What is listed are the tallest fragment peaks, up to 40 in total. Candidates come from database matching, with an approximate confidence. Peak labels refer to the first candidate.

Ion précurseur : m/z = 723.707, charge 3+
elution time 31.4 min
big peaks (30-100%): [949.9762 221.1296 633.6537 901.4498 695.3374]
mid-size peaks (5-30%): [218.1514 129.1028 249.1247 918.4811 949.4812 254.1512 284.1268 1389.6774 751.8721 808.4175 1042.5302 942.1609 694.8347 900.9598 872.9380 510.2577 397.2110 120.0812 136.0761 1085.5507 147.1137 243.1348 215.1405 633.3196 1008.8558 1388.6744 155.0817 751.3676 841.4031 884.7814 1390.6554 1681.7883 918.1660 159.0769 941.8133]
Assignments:
m/z 147.1137: y1 +K
m/z 218.1514: y2 +A
m/z 510.2577: y4 +YE
m/z 1388.6744: y11
m/z 694.8347: y11 2+
m/z 751.3676: y12 2+ +L
m/z 900.9598: y15 2+ +GEI
m/z 949.4812: y16 2+ +P
m/z 633.3196: y16 3+
m/z 159.0769: b2 +AS
m/z 129.1028: y1-H2O
m/z 254.1512: b3-H2O
m/z 284.1268: int. PGE
m/z 397.2110: int. LPGE
m/z 120.0812: immonium F
m/z 136.0761: immonium Y
Proposed peptide: ASLPGEILPAREFYDYEAK - 0.90
Calculated monoisotopic mass: 2168.0790 Da | Cleavages seen: 8 of 18 | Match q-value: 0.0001 | Precursor neutral mass: 2168.099 Da | Residues whose order the peaks leave open: A1-S2, G5-I7, P9-D15, Y16-E17

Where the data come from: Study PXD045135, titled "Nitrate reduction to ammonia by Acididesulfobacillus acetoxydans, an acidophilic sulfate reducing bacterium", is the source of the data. Derived from Acididesulfobacillus acetoxydans. The sample: strain: DSM 29876; material: cells; medium: anoxic basal medium with glycerol and yeast extract; time: mid-exponential phase; treatment: sulfate as electron acceptor (20 mM sulfate). The digest was prepared with trypsin. Precursors were fragmented using HCD; instrument: Orbitrap Exploris 480.